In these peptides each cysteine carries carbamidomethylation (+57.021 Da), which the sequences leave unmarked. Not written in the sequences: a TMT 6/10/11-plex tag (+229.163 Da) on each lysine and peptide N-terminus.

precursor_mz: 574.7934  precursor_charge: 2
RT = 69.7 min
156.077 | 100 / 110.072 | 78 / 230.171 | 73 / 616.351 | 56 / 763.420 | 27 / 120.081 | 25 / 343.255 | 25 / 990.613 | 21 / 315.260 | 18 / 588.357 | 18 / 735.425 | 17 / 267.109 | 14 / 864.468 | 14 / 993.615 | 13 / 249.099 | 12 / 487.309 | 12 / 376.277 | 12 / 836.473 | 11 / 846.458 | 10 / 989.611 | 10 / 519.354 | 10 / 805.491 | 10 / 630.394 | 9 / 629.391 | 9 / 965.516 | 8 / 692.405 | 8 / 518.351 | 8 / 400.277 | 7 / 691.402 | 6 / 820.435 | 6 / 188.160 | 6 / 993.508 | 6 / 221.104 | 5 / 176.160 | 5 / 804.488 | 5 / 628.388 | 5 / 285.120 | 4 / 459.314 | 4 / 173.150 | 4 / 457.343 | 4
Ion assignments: y1 at 156.077, y2 at 285.120, b1 at 343.255, b2 at 400.277, b3 at 487.309, b4 at 616.351, b5 at 763.420, b6 at 864.468, b7 at 993.508, y2-H2O at 267.109, b6-H2O at 846.458, a1 at 315.260, a3 at 459.314, a4 at 588.357, a5 at 735.425, a6 at 836.473, a7 at 965.516, immonium H at 110.072, immonium F at 120.081, intact tag at 230.171
Best hit: IGSEFTEH [99%]
PTMs: only the fixed ones | Matched intensity: 76% | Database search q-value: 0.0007 | Species: Saccharomyces cerevisiae | Termini: one end was not made by the enzyme | Residues whose order the peaks leave open: none

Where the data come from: Material from Saccharomyces cerevisiae was analysed. Nuclei isolated with a kit, bead-beaten in urea buffer, reduced, alkylated, methanol/chloroform precipitated, trypsin digested, C18 desalted, TMT labelled and pooled; nano C18 LC, 2 h gradient, Q Exactive HF-X, HCD MS2. The sample: strain: BY4743 (diploid); material: isolated nuclei. Protein digestion was performed with trypsin.